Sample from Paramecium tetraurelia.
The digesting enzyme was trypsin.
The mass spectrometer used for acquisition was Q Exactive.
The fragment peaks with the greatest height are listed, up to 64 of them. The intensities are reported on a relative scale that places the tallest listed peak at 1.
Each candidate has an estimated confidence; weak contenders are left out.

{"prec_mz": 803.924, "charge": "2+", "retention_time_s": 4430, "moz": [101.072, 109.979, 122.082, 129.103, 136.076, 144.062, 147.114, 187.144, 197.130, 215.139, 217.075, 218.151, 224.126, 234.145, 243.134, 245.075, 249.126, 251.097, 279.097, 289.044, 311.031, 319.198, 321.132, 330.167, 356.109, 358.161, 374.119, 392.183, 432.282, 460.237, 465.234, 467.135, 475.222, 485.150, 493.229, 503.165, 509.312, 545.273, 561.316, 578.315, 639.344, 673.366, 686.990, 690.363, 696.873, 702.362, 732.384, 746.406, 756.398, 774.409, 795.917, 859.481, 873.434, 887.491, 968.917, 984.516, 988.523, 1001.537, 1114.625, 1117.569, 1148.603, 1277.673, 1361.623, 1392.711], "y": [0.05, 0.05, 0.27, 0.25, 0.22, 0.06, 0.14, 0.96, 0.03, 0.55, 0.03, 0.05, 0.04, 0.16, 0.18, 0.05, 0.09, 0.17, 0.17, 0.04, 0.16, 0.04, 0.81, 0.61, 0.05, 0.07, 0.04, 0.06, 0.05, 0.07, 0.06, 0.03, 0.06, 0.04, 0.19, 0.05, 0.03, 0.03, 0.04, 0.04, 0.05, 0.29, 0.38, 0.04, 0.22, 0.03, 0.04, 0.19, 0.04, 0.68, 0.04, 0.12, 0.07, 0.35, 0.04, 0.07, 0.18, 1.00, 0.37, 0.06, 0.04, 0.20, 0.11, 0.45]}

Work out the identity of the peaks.
1001.537 y9
187.144 a2
774.409 y7
330.167 b3
215.139 b2
1392.711 y12
1114.625 y10
887.491 y8
673.366 y6
129.103 y1-18
136.076 imm. Y
1277.673 y11
493.229 b4
279.097 internal DY
234.145 y2
147.114 y1
460.237 y4
984.516 y9-17
465.234 a4
475.222 b4-18
392.183 internal IDY
639.344 y11^2+
756.398 y7-18
197.130 b2-18

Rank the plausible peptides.
TIDYLNLTGRPESK
P(correct): 0.99

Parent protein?
Aconitate hydratase (GSPATT00018656001, A0DN34), residues 328 to 341 (other genes whose proteins hold it: 1).

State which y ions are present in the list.
y1, y2, y4, y6, y7, y8, y9, y10, y11 and y12.